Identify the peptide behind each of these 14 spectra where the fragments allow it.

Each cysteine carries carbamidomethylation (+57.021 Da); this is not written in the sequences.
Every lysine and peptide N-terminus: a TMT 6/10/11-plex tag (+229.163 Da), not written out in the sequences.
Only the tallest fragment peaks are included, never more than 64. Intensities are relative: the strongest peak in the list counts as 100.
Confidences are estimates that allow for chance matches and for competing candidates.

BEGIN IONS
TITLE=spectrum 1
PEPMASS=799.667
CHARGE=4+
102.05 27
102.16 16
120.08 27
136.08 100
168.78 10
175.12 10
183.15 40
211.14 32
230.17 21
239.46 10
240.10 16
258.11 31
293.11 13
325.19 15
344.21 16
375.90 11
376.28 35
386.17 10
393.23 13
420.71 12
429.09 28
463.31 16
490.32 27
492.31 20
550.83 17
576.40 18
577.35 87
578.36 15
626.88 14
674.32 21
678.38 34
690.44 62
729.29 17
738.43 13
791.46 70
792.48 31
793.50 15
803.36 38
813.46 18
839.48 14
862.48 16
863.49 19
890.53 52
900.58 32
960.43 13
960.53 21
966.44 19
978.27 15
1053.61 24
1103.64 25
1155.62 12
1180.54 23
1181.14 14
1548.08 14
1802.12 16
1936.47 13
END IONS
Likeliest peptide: YVWLVYEQEQPLNCDEPILSNK, 99%
Bonds covered: 11 of 21
Source protein: Phosphatidylethanolamine-binding protein 1 (Pebp1, P31044)
Neutral mass: 3194.639 Da
Residues whose order the peaks leave open: E7-E16, P17-I18
Ions assigned: 102.05 (imm. E), 136.08 (imm. Y), 183.15 (int. PL-CO), 211.14 (int. PL), 230.17 (whole tag), 240.10 (int. EQ-H2O), 258.11 (int. EQ), 293.11 (int. YE), 325.19 (int. PLN), 376.28 (y(1)+), 386.17 (int. QEQ), 393.23 (b(1)+), 490.32 (y(2)+), 492.31 (b(2)+), 577.35 (y(3)+), 678.38 (b(3)+), 690.44 (y(4)+), 729.29 (int. PLNCDE), 791.46 (b(4)+), 890.53 (b(5)+), 900.58 (y(6)+), 1053.61 (b(6)+)

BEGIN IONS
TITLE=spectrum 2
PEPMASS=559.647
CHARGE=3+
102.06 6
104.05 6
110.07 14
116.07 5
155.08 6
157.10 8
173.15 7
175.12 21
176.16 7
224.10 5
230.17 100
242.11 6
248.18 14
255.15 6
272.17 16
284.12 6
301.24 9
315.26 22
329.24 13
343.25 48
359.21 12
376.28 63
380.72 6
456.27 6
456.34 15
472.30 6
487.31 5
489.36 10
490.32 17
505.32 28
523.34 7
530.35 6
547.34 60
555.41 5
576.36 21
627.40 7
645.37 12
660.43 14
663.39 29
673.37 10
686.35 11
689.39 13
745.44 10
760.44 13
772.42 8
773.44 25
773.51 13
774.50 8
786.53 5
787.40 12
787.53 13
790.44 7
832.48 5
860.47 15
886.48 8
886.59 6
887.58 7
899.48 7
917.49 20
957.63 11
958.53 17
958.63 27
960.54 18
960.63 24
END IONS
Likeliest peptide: LFGPESGPSAEK, 99%
Bonds covered: 10 of 11
Neutral mass: 1675.919 Da
Residues whose order the peaks leave open: P4-E5
Ions assigned: 102.06 (imm. E), 155.08 (int. GP), 224.10 (int. SGP-H2O), 230.17 (whole tag), 242.11 (int. SGP), 284.12 (int. GPE), 315.26 (a(1)+), 343.25 (b(1)+), 376.28 (y(1)+), 380.72 (y(5)++), 487.31 (y(2)-H2O+), 490.32 (b(2)+), 505.32 (y(2)+), 547.34 (b(3)+), 576.36 (y(3)+), 645.37 (y(4)-H2O+), 663.39 (y(4)+), 745.44 (a(5)+), 760.44 (y(5)+), 773.44 (b(5)+), 832.48 (a(6)+), 860.47 (b(6)+), 886.48 (y(7)-H2O+), 899.48 (b(7)-H2O+), 917.49 (b(7)+)

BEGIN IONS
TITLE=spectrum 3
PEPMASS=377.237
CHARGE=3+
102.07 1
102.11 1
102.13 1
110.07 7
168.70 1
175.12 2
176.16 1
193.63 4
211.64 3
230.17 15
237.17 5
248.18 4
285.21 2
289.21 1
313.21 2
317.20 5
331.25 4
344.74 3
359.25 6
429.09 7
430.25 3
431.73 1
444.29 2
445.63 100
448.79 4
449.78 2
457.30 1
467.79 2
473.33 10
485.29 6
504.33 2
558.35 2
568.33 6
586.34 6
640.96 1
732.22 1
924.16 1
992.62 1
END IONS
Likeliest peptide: SPATAPK, 60%
Neutral mass: 1128.689 Da
Ions assigned: 230.17 (whole tag), 237.17 (y(2)++), 289.21 (a(1)+), 317.20 (b(1)+), 359.25 (y(1)-NH3+), 457.30 (a(3)+), 473.33 (y(2)+), 485.29 (b(3)+), 558.35 (a(4)+), 568.33 (b(4)-H2O+), 586.34 (b(4)+)

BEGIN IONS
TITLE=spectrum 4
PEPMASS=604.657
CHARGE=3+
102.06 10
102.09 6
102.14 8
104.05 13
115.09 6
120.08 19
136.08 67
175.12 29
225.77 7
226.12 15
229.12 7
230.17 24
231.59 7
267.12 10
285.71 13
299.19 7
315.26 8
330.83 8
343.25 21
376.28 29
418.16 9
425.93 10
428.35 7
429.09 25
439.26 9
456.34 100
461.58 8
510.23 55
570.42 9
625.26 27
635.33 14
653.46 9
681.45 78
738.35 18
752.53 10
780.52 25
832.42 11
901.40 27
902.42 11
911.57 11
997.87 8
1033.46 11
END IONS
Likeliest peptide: LLPQVMYLDGYDR, 99%
Bonds covered: 9 of 12
Source protein: Acidic leucine-rich nuclear phosphoprotein 32 family member A (Anp32a, P49911)
Neutral mass: 1810.949 Da
Residues whose order the peaks leave open: P3-Q4, G10-D12
Ions assigned: 104.05 (imm. M), 136.08 (imm. Y), 175.12 (y(1)+), 226.12 (int. PQ), 229.12 (int. LD), 230.17 (whole tag), 315.26 (a(1)+), 343.25 (b(1)+), 428.35 (a(2)+), 456.34 (b(2)+), 510.23 (y(4)+), 625.26 (y(5)+), 653.46 (a(4)+), 681.45 (b(4)+), 738.35 (y(6)+), 780.52 (b(5)+), 901.40 (y(7)+)

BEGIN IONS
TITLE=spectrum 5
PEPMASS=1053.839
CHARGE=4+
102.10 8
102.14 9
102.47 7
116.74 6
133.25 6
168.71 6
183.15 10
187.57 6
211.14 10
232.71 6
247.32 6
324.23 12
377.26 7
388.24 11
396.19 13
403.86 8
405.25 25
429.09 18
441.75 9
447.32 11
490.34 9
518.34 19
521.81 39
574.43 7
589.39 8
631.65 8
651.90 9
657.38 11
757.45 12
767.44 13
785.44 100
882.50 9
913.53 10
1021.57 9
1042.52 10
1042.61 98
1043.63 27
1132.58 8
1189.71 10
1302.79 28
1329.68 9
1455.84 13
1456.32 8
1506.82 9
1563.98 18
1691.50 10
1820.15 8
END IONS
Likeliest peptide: ASPATQPPPLLPPSNPGPDATVVGSAPTPLLPPSATAAAK, 60%
Neutral mass: 4211.327 Da
Ions assigned: 183.15 (int. PL-CO), 211.14 (int. PL), 324.23 (int. PLL), 388.24 (b(2)+), 396.19 (int. PPSN), 405.25 (int. PPPL), 447.32 (y(2)+), 518.34 (int. PPPLL), 521.81 (y(9)++), 589.39 (y(4)+), 657.38 (b(5)+), 767.44 (b(6)-H2O+), 785.44 (b(6)+), 882.50 (b(7)+), 1042.61 (y(9)+), 1189.71 (b(10)+), 1302.79 (b(11)+)

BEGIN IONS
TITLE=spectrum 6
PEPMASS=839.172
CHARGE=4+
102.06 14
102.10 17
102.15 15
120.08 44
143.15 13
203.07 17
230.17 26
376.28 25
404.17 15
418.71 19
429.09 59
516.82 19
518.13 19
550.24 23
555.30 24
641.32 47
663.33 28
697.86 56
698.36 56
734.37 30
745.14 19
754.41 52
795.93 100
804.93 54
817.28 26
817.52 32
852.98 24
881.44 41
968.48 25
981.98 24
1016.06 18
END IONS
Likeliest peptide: YKDEDGDLITIFDSSDLSFAIQCSR, 90%
Bonds covered: 10 of 24
Source protein: RCG52996, isoform CRA_a (Tfg, Q6AYR1)
Neutral mass: 3352.659 Da
Residues whose order the peaks leave open: Y1-D5, G6-D7, I11-L17, Q22-R25
Ions assigned: 102.06 (imm. E), 120.08 (imm. F), 203.07 (int. DS), 230.17 (whole tag), 404.17 (y(3)-H2O+), 550.24 (y(4)+), 555.30 (b(5)++), 641.32 (b(7)++), 663.33 (y(5)+), 697.86 (b(8)++), 698.36 (b(8)++ M+1), 734.37 (y(6)+), 754.41 (b(9)++), 795.93 (b(10)-H2O++), 804.93 (b(10)++), 881.44 (y(7)+), 968.48 (y(8)+)

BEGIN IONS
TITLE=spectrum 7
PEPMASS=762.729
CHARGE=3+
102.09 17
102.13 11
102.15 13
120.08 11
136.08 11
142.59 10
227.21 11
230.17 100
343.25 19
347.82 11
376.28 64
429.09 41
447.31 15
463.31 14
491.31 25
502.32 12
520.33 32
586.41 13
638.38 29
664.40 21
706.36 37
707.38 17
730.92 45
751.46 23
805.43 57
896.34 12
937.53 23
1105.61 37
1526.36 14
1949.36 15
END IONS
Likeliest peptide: EEFAVM(ox)QTPAGELFDK, 99%
Bonds covered: 8 of 15
Neutral mass: 2285.165 Da
Residues whose order the peaks leave open: E1-A4, M6-T8, P9-A10, G11-E12
Ions assigned: 120.08 (imm. F), 230.17 (whole tag), 376.28 (y(1)+), 491.31 (y(2)+), 638.38 (y(3)+), 706.36 (b(4)+), 751.46 (y(4)+), 805.43 (b(5)+), 937.53 (y(6)+), 1105.61 (y(8)+)

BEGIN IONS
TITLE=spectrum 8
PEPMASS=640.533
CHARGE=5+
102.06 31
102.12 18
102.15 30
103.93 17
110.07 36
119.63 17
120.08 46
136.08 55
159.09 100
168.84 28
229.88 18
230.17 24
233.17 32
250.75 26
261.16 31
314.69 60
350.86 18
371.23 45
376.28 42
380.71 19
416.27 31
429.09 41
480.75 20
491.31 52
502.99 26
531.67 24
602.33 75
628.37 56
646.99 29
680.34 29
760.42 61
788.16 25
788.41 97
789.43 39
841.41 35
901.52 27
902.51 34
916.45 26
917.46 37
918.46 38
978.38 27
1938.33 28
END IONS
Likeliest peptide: SVEGWILFVTGVHEEATEEDIHDK, 90%
Bonds covered: 11 of 23
Source protein: RNA-binding protein 8A (Rbm8a, Q27W01)
Neutral mass: 3197.629 Da
Residues whose order the peaks leave open: S1-V2, L7-V9, T10-V12, H13-D20
Ions assigned: 102.06 (imm. E), 110.07 (imm. H), 120.08 (imm. F), 159.09 (imm. W), 230.17 (whole tag), 233.17 (int. LF-CO), 261.16 (int. LF), 314.69 (y(3)++), 371.23 (y(4)++), 376.28 (y(1)+), 416.27 (b(2)+), 491.31 (y(2)+), 531.67 (y(21)^5), 602.33 (b(4)+), 628.37 (y(3)+), 646.99 (y(15)+++), 760.42 (a(5)+), 788.41 (b(5)+), 841.41 (y(12)++), 901.52 (b(6)+)

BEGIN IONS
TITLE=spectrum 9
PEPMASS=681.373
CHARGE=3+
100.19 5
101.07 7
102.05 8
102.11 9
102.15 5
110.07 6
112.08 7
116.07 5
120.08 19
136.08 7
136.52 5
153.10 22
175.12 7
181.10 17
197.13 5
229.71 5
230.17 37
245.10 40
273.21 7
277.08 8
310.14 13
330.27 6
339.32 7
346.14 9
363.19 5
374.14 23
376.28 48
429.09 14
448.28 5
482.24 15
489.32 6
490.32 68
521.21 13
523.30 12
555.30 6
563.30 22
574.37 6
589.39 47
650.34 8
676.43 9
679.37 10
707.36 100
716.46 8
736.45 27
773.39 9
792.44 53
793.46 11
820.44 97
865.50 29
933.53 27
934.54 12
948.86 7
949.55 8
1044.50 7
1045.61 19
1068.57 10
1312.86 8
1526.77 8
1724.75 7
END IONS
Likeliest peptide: AFDSGIIPM(ox)EFVNK, 99%
Bonds covered: 11 of 13
Source protein: ATP-citrate synthase (Acly, P16638)
Neutral mass: 2041.097 Da
Residues whose order the peaks leave open: A1-F2, P8-M9
Ions assigned: 102.05 (imm. E), 120.08 (imm. F), 230.17 (whole tag), 245.10 (int. PM(ox)), 273.21 (a(1)+), 277.08 (int. M(ox)E), 374.14 (int. PM(ox)E), 376.28 (y(1)+), 448.28 (b(2)+), 490.32 (y(2)+), 521.21 (int. PM(ox)EF), 523.30 (y(7)-CH4SO++), 555.30 (y(7)++), 563.30 (b(3)+), 589.39 (y(3)+), 650.34 (b(4)+), 707.36 (b(5)+), 736.45 (y(4)+), 792.44 (a(6)+), 820.44 (b(6)+), 865.50 (y(5)+), 933.53 (b(7)+)

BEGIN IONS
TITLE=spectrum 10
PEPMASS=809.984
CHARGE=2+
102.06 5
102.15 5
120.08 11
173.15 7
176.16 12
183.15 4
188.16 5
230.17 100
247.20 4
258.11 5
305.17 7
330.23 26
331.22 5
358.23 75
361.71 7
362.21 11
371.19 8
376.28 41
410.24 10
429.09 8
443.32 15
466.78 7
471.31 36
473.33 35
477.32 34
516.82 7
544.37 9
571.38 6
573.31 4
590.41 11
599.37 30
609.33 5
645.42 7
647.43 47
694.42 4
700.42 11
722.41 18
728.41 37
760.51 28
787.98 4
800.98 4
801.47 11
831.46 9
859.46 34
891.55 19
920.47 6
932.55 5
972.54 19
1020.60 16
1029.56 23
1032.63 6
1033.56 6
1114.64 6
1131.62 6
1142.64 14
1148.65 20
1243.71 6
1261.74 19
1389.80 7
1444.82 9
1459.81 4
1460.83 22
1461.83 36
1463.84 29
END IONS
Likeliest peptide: QIQEMLGLTK, 99%
Bonds covered: 9 of 9
Neutral mass: 1617.953 Da
Residues whose order the peaks leave open: none
Ions assigned: 102.06 (imm. E), 230.17 (whole tag), 258.11 (int. QE), 330.23 (a(1)+), 358.23 (b(1)+), 371.19 (int. IQE), 376.28 (y(1)+), 443.32 (a(2)+), 471.31 (b(2)+), 477.32 (y(2)+), 571.38 (a(3)+), 590.41 (y(3)+), 599.37 (b(3)+), 647.43 (y(4)+), 700.42 (a(4)+), 728.41 (b(4)+), 760.51 (y(5)+), 800.98 (precursor-H2O++), 801.47 (precursor-NH3++), 831.46 (a(5)+), 859.46 (b(5)+), 891.55 (y(6)+), 972.54 (b(6)+), 1020.60 (y(7)+), 1029.56 (b(7)+), 1114.64 (a(8)+), 1131.62 (y(8)-NH3+), 1142.64 (b(8)+), 1148.65 (y(8)+), 1261.74 (y(9)+)

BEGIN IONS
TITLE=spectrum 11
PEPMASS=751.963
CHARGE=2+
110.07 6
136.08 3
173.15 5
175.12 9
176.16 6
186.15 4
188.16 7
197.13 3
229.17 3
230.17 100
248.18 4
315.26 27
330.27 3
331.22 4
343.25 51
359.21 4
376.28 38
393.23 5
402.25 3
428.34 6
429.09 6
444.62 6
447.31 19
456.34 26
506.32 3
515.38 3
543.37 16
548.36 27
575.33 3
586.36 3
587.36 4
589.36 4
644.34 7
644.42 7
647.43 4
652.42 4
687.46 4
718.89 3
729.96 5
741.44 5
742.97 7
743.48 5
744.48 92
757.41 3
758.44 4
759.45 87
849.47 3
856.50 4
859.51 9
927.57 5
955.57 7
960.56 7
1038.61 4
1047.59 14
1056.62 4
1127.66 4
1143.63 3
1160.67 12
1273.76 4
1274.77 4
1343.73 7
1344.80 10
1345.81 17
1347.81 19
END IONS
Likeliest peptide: LLSTDPVTAK, 99%
Bonds covered: 9 of 9
Source protein: AP-2 complex subunit beta (Ap2b1, P62944)
Neutral mass: 1501.911 Da
Residues whose order the peaks leave open: none
Ions assigned: 197.13 (int. PV), 230.17 (whole tag), 315.26 (a(1)+), 343.25 (b(1)+), 376.28 (y(1)+), 428.34 (a(2)+), 447.31 (y(2)+), 456.34 (b(2)+), 515.38 (a(3)+), 543.37 (b(3)+), 548.36 (y(3)+), 644.42 (b(4)+), 647.43 (y(4)+), 741.44 (b(5)-H2O+), 744.48 (y(5)+), 759.45 (b(5)+), 856.50 (b(6)+), 859.51 (y(6)+), 927.57 (a(7)+), 955.57 (b(7)+), 960.56 (y(7)+), 1047.59 (y(8)+), 1056.62 (b(8)+), 1127.66 (b(9)+), 1160.67 (y(9)+)

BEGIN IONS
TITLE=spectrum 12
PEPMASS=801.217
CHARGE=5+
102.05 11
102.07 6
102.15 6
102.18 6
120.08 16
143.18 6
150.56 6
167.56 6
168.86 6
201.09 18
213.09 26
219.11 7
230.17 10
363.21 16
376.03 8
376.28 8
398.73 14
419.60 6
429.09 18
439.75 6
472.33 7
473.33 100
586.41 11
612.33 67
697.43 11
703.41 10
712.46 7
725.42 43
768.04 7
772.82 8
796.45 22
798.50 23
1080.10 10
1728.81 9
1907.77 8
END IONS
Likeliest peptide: GGPGGGLAEEGELIEVVHLNVDDAQAFADNPDIPK, 60%
Neutral mass: 4001.049 Da
Ions assigned: 102.05 (imm. E), 120.08 (imm. F), 201.09 (int. AE), 213.09 (int. PD), 219.11 (int. AF), 230.17 (whole tag), 376.28 (y(1)+), 473.33 (y(2)+), 586.41 (y(3)+), 612.33 (b(6)+), 697.43 (a(7)+), 725.42 (b(7)+), 796.45 (b(8)+), 798.50 (y(5)+), 1728.81 (y(14)-NH3+)

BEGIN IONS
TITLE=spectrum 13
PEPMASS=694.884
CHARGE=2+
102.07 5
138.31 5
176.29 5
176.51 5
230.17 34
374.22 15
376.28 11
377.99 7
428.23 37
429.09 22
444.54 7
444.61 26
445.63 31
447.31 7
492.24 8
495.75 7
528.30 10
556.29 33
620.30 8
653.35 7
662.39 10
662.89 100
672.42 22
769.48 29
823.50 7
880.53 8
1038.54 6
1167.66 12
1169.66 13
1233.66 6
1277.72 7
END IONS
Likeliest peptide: M(ox)DQPPQAK, 99%
Bonds covered: 5 of 7
Source protein: Heat shock 70 kDa protein 4 (Hspa4, O88600)
Neutral mass: 1387.753 Da
Residues whose order the peaks leave open: M1-D2, P5-Q6
Ions assigned: 230.17 (whole tag), 376.28 (y(1)+), 428.23 (b(2)-CH4SO+), 447.31 (y(2)+), 492.24 (b(2)+), 556.29 (b(3)-CH4SO+), 620.30 (b(3)+), 653.35 (b(4)-CH4SO+), 662.89 (precursor-CH4SO++), 672.42 (y(4)+), 769.48 (y(5)+)

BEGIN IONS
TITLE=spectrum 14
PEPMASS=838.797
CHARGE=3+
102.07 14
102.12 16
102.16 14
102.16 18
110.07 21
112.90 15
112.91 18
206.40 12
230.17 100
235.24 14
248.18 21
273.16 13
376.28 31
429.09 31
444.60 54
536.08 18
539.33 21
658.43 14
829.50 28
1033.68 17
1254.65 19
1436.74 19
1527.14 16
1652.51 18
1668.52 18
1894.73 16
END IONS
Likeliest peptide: no peptide assigned
Neutral mass: 2513.369 Da

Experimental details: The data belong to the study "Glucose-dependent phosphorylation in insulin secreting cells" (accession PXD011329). This one is from Rattus norvegicus. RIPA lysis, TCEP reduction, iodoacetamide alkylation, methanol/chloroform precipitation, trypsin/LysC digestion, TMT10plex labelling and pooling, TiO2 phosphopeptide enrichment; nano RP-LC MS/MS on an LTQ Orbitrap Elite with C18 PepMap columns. The protease used was trypsin. Analysis was carried out on LTQ Orbitrap Elite.